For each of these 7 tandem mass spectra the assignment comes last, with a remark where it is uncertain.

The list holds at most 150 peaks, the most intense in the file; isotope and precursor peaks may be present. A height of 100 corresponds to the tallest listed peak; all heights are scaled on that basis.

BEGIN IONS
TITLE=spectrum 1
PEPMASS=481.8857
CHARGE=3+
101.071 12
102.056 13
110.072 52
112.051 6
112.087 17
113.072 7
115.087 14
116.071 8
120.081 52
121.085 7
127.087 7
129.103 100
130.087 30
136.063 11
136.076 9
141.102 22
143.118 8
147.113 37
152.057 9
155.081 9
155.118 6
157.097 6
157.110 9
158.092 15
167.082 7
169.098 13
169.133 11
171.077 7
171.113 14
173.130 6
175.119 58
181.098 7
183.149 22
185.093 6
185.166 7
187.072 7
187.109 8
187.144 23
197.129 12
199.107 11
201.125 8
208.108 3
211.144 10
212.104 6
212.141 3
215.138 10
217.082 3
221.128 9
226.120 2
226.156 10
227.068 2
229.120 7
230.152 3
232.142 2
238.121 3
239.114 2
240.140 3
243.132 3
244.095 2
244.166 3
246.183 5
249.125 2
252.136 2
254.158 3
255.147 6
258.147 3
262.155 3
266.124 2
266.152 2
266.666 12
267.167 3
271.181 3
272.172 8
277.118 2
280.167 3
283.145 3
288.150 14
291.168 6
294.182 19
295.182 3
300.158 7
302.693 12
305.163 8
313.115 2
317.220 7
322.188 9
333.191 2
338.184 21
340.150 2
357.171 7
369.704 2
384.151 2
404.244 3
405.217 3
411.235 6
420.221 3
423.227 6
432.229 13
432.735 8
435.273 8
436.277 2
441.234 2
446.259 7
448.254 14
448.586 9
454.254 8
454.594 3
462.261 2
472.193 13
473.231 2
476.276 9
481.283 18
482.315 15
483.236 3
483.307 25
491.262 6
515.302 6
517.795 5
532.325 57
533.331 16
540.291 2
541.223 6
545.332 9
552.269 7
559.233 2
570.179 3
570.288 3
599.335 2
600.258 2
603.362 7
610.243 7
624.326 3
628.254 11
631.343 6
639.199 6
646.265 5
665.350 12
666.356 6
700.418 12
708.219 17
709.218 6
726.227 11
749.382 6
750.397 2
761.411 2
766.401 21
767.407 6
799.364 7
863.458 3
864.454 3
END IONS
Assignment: RMS[Phospho]DSSPAPLFR
Certainty: highly likely, 95%
Calculated monoisotopic mass: 1442.6378 Da
Observed mass: 1442.635 Da
Assigned peaks:
y1 175.119
y4 532.325
F immonium 120.081
R-NH3 immonium 112.087
y4+i 533.331
y1-NH3 158.092
b2 288.150
b4-H3PO4 472.193
y6 700.418
y4^2 266.666
b2-NH3^2 136.063
b6-H2O 726.227
y2 322.188
y1-H2O 157.110
y3 435.273
y2-NH3 305.163
y5 603.362
F immonium+i 121.085
b3-H3PO4 357.171
b5-H2O 639.199
y4-NH3 515.302
b6-H3PO4 646.265
b4 570.179
y4^2+i 267.167
int(PAP) 266.152
b5-H3PO4 559.233
y3+i 436.277

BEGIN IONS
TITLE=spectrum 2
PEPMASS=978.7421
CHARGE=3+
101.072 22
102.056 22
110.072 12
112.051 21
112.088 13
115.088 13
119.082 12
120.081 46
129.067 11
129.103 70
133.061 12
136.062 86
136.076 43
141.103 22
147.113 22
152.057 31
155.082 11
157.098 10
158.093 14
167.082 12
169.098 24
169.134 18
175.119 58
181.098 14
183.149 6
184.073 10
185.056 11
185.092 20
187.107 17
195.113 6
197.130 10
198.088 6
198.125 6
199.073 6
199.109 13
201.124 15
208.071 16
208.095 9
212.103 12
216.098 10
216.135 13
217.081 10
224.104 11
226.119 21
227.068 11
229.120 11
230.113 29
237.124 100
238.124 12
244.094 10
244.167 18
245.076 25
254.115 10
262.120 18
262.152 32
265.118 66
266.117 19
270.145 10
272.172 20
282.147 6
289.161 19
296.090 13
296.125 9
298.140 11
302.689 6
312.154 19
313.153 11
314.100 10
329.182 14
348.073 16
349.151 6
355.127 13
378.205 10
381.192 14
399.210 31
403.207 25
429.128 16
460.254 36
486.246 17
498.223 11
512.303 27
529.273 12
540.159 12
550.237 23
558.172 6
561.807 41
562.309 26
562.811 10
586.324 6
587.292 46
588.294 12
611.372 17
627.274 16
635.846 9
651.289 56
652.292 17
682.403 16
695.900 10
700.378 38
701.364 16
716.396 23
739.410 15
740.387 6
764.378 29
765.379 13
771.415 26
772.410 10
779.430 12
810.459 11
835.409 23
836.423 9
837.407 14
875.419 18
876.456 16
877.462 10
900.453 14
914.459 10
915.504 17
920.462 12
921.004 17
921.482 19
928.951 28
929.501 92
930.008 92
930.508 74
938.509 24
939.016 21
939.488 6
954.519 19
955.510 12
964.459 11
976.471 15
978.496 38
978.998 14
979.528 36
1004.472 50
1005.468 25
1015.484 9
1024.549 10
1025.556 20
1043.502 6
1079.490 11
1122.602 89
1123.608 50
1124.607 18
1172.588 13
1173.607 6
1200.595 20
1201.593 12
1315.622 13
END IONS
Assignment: TYLPRDEEPVDES[Phospho]DEDEALTM[Oxidation]NGGR
Certainty: almost certain, 99%
Calculated monoisotopic mass: 2933.1910 Da
Observed mass: 2933.204 Da
Assigned peaks:
a2 237.124
b2 265.118
y1 175.119
y6 651.289
b8 1004.472
y6-CH4SO 587.292
Y immonium 136.076
y7-CH4SO 700.378
y7 764.378
y8-CH4SO 771.415
y4 403.207
b8+i 1005.468
y5 550.237
y8 835.409
E immonium 102.056
b10 1200.595
int(PVD) 312.154
y3 289.161
b7 875.419
y5-CH4SO 486.246
y6+i 652.292
int(PRDEE) 627.274
a8 976.471
y1-NH3 158.093
y9-CH4SO 900.453
b11 1315.622
R-NH3 immonium 112.088
y7+i 765.379
b10+i 1201.593
y6-CH4SO+i 588.294
y10 1079.490
y9 964.459
b3 378.205
y10-CH4SO 1015.484

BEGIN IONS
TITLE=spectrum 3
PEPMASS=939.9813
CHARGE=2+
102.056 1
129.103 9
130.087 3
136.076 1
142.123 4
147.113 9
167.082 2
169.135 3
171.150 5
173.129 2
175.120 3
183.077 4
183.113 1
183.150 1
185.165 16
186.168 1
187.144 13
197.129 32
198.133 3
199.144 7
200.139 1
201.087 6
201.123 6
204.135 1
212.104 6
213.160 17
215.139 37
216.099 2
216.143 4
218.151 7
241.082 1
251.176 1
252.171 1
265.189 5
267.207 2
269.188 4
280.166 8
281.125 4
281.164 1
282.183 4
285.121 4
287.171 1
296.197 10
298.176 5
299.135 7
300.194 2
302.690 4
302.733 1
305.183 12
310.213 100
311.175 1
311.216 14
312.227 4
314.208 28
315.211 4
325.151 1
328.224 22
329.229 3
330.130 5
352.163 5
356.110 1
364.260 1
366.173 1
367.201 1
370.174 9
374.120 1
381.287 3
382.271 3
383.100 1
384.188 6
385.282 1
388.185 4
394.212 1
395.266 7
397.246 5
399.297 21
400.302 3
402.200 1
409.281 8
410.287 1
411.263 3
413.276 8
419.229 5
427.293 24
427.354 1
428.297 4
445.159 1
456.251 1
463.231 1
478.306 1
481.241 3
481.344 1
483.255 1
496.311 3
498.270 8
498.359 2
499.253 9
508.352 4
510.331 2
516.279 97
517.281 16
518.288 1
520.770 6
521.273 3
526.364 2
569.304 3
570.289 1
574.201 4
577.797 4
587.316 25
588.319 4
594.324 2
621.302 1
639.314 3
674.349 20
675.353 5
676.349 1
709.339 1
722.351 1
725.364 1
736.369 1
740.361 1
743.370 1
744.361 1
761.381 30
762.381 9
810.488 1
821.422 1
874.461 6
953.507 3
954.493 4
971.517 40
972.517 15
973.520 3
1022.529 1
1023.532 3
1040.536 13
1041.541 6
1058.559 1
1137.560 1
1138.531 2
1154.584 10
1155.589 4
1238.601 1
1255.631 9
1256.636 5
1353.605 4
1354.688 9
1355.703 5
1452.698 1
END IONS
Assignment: LTLVVTNS[Phospho]PLSSAPNSAK
Certainty: almost certain, 99%
Calculated monoisotopic mass: 1877.9500 Da
Observed mass: 1877.948 Da
Assigned peaks:
b3-H2O 310.213
y5 516.279
y10 971.517
b2 215.139
b2-H2O 197.129
y8 761.381
int(TLV) 314.208
y6 587.316
b4 427.293
b3 328.224
a4 399.297
y7 674.349
int(LV) 213.160
int(LV-CO) 185.165
y5+i 517.281
y10+i 972.517
b3-H2O+i 311.216
y11-H3PO4 1040.536
a2 187.144
y3 305.183
int(TLV-H2O) 296.197
y12-H3PO4 1154.584
y1 147.113
y5-NH3 499.253
y1-H2O 129.103
y13-H3PO4 1255.631
int(SAPN) 370.174
y8+i 762.381
y14-H3PO4 1354.688
int(PLS-H2O) 280.166
int(TLVV) 413.276
y5-H2O 498.270
b4-H2O 409.281
int(PNS) 299.135
int(VV) 199.144
y2 218.151
int(PN) 212.104
y11-H3PO4^2 520.770
y9 874.461
y11-H3PO4+i 1041.541
y2-NH3 201.123
int(PLS) 298.176
y4 419.229
y7+i 675.353
y13-H3PO4+i 1256.636
int(VV-CO) 171.150
y14-H3PO4+i 1355.703
b4+i 428.297
y12-H3PO4+i 1155.589
b2+i 216.143
y13 1353.605
int(LVV) 312.227
y12-H3PO4^2 577.797
y6+i 588.319
y10-NH3 954.493
int(PNS-H2O) 281.125
b5-H2O 508.352
int(VVT-H2O) 282.183
int(TLV)+i 315.211
y1-NH3 130.087
y10+2i 973.520
a4+i 400.302
b2-H2O+i 198.133
y10-H2O 953.507
b3+i 329.229
y6-H2O 569.304
y11-H3PO4^2+i 521.273
int(VVT) 300.194
int(TN) 216.099
b5 526.364
y4-NH3 402.200
y8-H2O 743.370
b4-H2O+i 410.287
y2-H2O 200.139
y3-H2O 287.171
int(TNS[Phospho]) 383.100
y6-NH3 570.289
y8-NH3 744.361
y5+2i 518.288
int(LV-CO)+i 186.168

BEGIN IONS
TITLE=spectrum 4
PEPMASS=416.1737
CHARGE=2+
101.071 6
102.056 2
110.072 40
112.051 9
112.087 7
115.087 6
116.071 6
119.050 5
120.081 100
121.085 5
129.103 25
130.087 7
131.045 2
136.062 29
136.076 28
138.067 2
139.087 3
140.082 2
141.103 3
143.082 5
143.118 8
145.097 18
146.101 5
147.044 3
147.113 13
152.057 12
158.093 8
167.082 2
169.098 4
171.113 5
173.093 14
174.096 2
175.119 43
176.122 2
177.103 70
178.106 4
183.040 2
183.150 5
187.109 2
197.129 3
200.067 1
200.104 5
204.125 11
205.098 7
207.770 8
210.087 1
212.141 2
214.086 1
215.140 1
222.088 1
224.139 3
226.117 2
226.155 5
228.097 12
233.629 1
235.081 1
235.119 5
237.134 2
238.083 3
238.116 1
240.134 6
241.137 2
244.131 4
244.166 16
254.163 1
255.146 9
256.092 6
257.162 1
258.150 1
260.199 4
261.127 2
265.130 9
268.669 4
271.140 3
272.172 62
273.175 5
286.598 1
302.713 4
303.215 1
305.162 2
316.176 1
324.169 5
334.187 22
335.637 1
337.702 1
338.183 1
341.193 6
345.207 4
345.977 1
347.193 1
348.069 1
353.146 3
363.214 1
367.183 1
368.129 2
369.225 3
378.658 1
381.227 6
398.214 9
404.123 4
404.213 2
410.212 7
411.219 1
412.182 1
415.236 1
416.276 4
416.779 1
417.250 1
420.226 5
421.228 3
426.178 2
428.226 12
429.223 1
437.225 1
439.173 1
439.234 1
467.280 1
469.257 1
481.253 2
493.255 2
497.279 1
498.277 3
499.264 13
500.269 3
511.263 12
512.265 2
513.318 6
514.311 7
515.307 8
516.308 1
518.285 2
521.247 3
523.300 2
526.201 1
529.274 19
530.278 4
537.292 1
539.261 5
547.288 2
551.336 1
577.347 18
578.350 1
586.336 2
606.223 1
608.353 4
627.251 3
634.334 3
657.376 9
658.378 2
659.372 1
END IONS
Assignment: GFTSS[Phospho]PR
Certainty: highly likely, 85%
Runners-up: GFTS[Phospho]SPR (less likely, 10%)
The site of the modification is ambiguous.
Calculated monoisotopic mass: 830.3324 Da
Observed mass: 830.333 Da
Assigned peaks under the best match:
F immonium 120.081
a2 177.103
y2 272.172
y1 175.119
y5-H3PO4 529.274
y4-H3PO4 428.226
y2-NH3 255.146
y1-NH3 158.093
R-NH3 immonium 112.087
b2 205.098
y3-H3PO4 341.193
y2+i 273.175
F immonium+i 121.085
y5-H3PO4+i 530.278
a2+i 178.106
y5 627.251
y1+i 176.122
y2-H2O 254.163
y4 526.201
p-H3PO4^2 367.183
y6-H2O^2 378.658
y3 439.173

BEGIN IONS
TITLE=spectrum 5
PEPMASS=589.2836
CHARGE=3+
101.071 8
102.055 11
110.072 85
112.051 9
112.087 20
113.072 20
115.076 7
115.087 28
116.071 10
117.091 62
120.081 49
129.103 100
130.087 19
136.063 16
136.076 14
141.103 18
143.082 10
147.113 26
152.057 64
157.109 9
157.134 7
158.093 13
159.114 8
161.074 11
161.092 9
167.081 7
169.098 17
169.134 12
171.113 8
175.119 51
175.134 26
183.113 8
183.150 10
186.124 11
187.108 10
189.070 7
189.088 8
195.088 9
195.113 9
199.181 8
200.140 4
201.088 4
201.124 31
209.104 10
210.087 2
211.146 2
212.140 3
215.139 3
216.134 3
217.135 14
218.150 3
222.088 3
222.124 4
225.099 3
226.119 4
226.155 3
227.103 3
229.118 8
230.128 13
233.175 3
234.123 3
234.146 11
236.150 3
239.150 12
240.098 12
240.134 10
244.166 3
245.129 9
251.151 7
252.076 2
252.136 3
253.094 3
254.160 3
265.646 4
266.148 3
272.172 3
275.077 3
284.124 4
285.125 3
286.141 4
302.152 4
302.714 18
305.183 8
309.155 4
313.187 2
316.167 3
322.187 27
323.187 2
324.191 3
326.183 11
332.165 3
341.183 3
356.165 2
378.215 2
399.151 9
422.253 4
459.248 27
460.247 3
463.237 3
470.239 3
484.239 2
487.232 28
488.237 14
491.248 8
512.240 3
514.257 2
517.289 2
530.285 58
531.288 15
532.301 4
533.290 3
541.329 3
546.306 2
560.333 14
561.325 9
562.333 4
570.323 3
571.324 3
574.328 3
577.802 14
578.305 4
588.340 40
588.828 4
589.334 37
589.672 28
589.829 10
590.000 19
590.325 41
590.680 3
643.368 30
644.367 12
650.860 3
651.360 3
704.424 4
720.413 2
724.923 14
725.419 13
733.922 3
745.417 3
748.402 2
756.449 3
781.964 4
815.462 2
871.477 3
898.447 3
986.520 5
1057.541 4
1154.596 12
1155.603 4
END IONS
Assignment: TSS[Phospho]QKPADDLLAHFR
Certainty: more likely than not, 80%
Runners-up: TS[Phospho]SQKPADDLLAHFR (less likely, 5%)
The site of the modification is ambiguous.
Observed mass: 1764.829 Da
Assigned peaks under the best match:
H immonium 110.072
y4 530.285
y1 175.119
F immonium 120.081
y5 643.368
y2 322.187
y3 459.248
R-NH3 immonium 112.087
y4+i 531.288
y10^2 577.802
y3^2 230.128
y1-NH3 158.093
y5+i 644.367
y10 1154.596
int(PADD) 399.151
a2 161.092
y1-H2O 157.109
Q immonium 101.071
b2 189.088
y8 986.520
y4^2 265.646
y10+i 1155.603
int(PAD) 284.124
y10^2+i 578.305
y9 1057.541
y7 871.477
y6 756.449
y3+i 460.247
b5-H3PO4 514.257
y2+i 323.187

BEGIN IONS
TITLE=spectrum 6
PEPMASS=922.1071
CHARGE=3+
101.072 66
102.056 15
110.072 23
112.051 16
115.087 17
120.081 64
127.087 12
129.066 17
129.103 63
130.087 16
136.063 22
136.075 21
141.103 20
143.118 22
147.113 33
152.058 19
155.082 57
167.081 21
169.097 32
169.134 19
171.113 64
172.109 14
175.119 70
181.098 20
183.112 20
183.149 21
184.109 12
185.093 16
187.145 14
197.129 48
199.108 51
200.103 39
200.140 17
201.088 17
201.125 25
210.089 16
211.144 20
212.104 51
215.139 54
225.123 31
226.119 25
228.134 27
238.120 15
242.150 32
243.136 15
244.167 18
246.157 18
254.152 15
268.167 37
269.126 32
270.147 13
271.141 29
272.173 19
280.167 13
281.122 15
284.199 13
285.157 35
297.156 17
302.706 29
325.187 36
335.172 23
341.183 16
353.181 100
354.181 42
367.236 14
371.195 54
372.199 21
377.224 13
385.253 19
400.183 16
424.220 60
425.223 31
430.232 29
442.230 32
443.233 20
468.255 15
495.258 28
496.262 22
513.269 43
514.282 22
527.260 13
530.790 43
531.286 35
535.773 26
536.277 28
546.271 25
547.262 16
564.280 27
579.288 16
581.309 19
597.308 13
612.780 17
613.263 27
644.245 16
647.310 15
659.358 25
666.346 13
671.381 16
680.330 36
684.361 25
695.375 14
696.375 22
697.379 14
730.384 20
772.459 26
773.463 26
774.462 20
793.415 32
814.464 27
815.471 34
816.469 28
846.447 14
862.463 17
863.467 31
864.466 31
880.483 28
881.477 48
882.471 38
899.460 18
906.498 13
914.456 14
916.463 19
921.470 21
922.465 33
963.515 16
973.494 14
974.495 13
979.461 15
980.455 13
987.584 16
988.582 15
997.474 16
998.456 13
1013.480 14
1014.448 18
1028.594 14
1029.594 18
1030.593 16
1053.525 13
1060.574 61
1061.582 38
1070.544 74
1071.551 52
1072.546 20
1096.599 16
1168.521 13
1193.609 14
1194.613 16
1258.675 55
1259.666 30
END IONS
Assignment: LNGINS[Phospho]PPAS[Phospho]PNLAPTPGLLTSDMVK
Certainty: highly likely, 85%
Runners-up: something unlisted (less likely, 15%)
Calculated monoisotopic mass: 2763.2956 Da
Observed mass: 2763.299 Da
Assigned peaks:
y1-H2O 129.103
y10 1060.574
y12 1258.675
y10^2 530.790
y10+i 1061.582
y6 680.330
b3 285.157
y1 147.113
y7 793.415
b5-NH3 495.258
b2 228.134
y11^2 581.309
a2 200.140
y5 579.288
y9 963.515
y1-NH3 130.087
b9-H3PO4 846.447
y3 377.224
y8 906.498

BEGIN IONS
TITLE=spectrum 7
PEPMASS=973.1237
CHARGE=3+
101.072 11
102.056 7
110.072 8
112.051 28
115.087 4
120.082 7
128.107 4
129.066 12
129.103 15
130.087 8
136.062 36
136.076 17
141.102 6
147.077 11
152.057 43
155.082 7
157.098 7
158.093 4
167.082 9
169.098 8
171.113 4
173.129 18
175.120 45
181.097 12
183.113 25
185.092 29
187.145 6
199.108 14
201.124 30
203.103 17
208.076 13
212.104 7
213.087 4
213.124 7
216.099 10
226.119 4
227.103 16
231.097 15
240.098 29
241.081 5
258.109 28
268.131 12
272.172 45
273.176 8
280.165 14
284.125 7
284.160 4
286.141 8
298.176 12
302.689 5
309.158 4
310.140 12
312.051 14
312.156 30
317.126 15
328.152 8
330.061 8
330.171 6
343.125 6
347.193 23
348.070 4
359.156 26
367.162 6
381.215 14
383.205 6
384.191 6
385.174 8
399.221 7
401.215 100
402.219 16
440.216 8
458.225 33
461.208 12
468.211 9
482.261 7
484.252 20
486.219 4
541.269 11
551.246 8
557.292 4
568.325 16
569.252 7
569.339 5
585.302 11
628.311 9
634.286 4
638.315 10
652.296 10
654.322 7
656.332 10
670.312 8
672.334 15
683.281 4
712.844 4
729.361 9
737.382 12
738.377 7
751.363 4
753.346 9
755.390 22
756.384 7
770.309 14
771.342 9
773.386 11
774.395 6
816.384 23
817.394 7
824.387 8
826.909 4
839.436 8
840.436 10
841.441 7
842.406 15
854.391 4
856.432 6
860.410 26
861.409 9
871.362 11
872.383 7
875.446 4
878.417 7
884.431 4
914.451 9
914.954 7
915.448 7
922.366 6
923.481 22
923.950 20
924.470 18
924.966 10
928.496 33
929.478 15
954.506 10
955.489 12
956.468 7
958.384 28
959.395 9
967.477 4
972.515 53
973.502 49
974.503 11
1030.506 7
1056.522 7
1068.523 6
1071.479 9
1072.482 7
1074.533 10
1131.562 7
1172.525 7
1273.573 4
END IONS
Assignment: VTEQPTVTTGPETTTTTTLSTSTT[Phospho]PER
Certainty: almost certain, 98%
Calculated monoisotopic mass: 2916.3489 Da
Observed mass: 2916.349 Da
Assigned peaks:
y3 401.215
y1 175.120
b4 458.225
b3-H2O 312.156
b2 201.124
y8 958.384
int(TEQ) 359.156
y8-H3PO4 860.410
b2-H2O 183.113
b7 755.390
y4-H3PO4 484.252
a2 173.129
y3+i 402.219
y6-H3PO4 672.334
int(PTV-H2O) 280.165
y6 770.309
int(PTV) 298.176
int(PET-H2O) 310.140
b7-H2O 737.382
y7-H3PO4 773.386
Q immonium 101.072
y5-H3PO4 585.302
y7 871.362
b6-H2O 638.315
y10-H3PO4 1074.533
b6 656.332
y8-H3PO4+i 861.409
y9 1071.479
y8+i 959.395
b4-H2O 440.216
int(PET) 328.152
int(TGPE) 385.174
int(GPE) 284.125
E immonium 102.056
y9+i 1072.482
y10 1172.525
b8 856.432
y3-NH3 384.191
y3-H2O 383.205
b3 330.171
y7-H3PO4+i 774.395
y1-NH3 158.093
y5 683.281
y11 1273.573
int(PTVTTG) 557.292

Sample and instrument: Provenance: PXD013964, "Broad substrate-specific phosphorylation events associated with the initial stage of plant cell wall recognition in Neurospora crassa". The sample material stems from Neurospora crassa. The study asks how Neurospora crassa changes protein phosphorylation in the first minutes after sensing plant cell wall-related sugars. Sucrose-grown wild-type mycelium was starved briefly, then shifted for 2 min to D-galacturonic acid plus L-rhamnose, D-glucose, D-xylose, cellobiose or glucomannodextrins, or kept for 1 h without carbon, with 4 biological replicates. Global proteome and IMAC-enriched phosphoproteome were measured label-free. The proteins underwent trypsin digestion. MS used: Q Exactive.